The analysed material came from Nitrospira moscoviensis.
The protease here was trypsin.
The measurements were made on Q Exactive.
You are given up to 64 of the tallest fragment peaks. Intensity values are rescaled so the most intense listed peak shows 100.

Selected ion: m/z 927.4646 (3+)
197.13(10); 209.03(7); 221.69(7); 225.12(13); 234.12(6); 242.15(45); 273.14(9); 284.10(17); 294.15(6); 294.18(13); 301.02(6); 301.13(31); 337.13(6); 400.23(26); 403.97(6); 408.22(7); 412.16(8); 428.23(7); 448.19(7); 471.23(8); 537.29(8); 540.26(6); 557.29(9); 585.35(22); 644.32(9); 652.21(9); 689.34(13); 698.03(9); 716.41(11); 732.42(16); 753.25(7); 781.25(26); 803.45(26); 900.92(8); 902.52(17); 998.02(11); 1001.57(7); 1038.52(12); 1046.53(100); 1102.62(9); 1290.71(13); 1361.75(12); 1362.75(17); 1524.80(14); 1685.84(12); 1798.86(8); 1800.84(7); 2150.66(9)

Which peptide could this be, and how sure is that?
LQWNFPPVNC[+57.0215]YASTTVVAFGKPQR
Probability correct: 99%

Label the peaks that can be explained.
- y19++, 1046.53
- b2, 242.15
- int WN, 301.13
- y7, 803.45
- y3, 400.23
- y5, 585.35
- y8, 902.52
- y13 iso1, 1362.75
- y6, 732.42
- y14, 1524.80
- b2-NH3, 225.12
- y12, 1290.71
- b5, 689.34
- int PPV, 294.18
- y13, 1361.75
- y18++, 998.02
- int PV, 197.13
- y10, 1102.62
- int WN-CO, 273.14
- int WNF, 448.19
- int PPVN, 408.22
- b3, 428.23

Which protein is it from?
Signal peptidase I (lepB, A0A0K2GFH6), residues 99 to 122.

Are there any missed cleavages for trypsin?
No.